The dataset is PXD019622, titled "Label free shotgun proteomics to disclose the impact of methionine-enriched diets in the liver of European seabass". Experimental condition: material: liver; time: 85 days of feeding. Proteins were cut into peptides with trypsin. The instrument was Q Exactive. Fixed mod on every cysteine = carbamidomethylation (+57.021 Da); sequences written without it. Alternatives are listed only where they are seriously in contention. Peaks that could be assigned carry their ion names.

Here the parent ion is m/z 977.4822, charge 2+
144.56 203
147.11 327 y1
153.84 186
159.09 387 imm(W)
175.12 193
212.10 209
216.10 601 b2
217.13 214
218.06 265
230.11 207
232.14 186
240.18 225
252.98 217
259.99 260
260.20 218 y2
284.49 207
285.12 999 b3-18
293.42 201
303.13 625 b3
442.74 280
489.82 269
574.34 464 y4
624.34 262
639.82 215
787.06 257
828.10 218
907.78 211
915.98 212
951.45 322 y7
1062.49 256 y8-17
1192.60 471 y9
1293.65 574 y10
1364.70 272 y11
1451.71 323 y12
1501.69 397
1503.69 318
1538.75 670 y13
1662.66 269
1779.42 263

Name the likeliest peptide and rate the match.
TNSISSATLQDFDWQLK
Probability correct: 0.99

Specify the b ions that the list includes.
b2 and b3.